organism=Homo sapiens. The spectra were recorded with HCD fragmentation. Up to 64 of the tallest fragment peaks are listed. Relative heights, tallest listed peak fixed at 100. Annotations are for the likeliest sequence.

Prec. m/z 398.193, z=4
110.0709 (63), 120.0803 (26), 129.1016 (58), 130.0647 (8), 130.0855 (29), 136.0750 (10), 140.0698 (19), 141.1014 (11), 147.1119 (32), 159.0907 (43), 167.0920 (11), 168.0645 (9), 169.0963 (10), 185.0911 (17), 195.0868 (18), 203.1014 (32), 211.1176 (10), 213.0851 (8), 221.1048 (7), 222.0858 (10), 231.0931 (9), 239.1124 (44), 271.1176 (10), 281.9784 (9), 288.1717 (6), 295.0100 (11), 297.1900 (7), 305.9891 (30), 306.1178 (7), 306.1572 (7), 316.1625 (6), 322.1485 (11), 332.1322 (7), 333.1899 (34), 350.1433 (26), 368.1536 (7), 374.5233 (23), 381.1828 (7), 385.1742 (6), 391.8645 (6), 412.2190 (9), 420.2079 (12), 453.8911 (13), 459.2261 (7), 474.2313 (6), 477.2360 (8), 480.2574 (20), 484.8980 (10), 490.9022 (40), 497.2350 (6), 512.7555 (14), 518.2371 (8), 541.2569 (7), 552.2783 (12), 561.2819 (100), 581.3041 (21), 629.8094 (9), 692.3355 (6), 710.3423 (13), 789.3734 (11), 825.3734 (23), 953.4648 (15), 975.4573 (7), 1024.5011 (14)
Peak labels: 147.1119 y1+ | 333.1899 y2+ | 480.2574 y3+ | 581.3041 y4+ | 710.3423 y5+ | 825.3734 y6+ | 953.4648 y7+ | 477.2360 y7++ | 1024.5011 y8+ | 512.7555 y8++ | 561.2819 y9++ | 374.5233 y9+++ | 629.8094 y10++ | 420.2079 y10+++ | 453.8911 y11+++ | 231.0931 b2+ | 129.1016 y1-H2O+ | 130.0855 y1-NH3+ | 316.1625 y2-NH3+ | 692.3355 y5-H2O+ | 552.2783 y9-H2O++ | 213.0851 b2-H2O+ | 203.1014 a2+ | 141.1014 PA-CO internal | 169.0963 PA internal | 211.1176 TH-CO internal | 239.1124 TH internal | 297.1900 PAK internal | 350.1433 ETH-H2O internal | 368.1536 ETH internal | 412.2190 PAKD internal | 541.2569 PAKDE internal | 110.0709 imm(H) | 120.0803 imm(F) | 159.0907 imm(W)
Top hit: TETHPAKDETFWK
Certainty: 99%
Formula: C72H104N18O23
From protein: Protein TESPA1 (TESPA1, A2RU30)
Location: 421-433
Measured neutral mass: 1588.743 Da
Order not fixed by the main ion series: T1-E2